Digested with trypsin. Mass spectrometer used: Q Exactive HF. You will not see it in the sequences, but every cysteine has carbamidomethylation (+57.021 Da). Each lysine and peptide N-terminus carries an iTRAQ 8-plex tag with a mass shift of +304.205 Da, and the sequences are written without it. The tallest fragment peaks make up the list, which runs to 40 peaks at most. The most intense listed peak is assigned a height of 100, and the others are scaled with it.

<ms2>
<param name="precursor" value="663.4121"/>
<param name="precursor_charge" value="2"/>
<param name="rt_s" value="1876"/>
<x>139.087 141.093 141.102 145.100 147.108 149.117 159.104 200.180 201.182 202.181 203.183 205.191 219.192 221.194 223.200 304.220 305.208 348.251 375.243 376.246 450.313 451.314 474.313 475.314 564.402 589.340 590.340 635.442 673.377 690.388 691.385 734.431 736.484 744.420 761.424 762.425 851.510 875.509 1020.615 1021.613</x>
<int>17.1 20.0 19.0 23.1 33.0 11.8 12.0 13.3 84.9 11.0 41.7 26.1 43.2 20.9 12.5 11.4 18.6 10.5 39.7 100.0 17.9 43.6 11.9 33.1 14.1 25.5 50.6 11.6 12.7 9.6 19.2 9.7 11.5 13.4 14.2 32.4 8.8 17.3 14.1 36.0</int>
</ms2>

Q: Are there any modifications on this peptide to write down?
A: Negative.

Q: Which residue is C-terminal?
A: Lysine, i.e. K.

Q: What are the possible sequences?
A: AVDTALK, probability 0.99

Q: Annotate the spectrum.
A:
b1: 376.25
b3: 590.34
y1: 451.31
b2: 475.31
b5: 762.43
b4: 691.39
intact tag: 305.21
b6: 875.51
y2: 564.40
b5-H2O: 744.42
b4-H2O: 673.38
y3: 635.44
y4: 736.48
a1: 348.25
a5: 734.43
y5: 851.51

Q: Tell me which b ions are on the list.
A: b1, b2, b3, b4, b5 and b6.

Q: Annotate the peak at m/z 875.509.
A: The m/z 875.509 peak is b6, meaning the first 6 residues (AVDTAL), charge 1+.

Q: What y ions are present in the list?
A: y1, y2, y3, y4 and y5.

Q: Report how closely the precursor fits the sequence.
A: The theoretical value, m/z 663.4161, yields a relative error of -6.0 ppm.